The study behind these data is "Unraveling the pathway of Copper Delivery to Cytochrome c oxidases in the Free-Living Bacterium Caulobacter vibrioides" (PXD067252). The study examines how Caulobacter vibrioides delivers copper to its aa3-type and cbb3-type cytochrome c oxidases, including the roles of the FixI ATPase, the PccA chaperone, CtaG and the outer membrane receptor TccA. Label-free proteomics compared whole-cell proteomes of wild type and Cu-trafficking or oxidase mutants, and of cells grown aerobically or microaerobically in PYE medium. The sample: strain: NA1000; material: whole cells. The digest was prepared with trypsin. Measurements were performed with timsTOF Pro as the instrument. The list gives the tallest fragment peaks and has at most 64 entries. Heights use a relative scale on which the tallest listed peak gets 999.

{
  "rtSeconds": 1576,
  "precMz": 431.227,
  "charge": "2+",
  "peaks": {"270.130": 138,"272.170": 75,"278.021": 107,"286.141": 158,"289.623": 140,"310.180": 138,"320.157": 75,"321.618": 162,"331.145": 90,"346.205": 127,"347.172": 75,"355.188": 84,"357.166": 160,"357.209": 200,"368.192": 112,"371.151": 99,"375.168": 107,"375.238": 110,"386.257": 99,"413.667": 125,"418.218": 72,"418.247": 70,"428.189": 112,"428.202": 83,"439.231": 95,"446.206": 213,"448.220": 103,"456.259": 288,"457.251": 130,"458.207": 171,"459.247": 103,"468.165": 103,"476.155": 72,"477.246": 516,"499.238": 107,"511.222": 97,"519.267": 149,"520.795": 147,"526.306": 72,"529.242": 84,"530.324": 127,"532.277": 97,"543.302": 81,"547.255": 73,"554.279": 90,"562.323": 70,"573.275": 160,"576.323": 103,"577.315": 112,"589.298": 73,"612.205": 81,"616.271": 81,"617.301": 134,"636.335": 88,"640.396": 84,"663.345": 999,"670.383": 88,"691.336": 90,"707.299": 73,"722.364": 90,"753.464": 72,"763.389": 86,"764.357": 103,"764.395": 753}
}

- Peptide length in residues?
  9 amino acid residues.

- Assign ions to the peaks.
  663.345 [y7], 764.395 [y8], 477.246 [y5], 573.275 [b6], 286.141 [b3], 346.205 [y4], 375.168 [internal SVMG], 576.323 [y6], 331.145 [internal MGAA]

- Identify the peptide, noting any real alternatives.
  PTSVMGAAK (secure)

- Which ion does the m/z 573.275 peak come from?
  For m/z 573.275, the assignment is b6: the first 6 residues (PTSVMG), charge 1+.

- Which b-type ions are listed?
  b3 and b6.

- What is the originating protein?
  UDP-N-acetylglucosamine 4,6-dehydratase/UDP-D-quinovosamine 4-dehydrogenase (CCNA_03316, A0A0H3CEK5), residues 416 to 424.

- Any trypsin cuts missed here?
  No missed sites.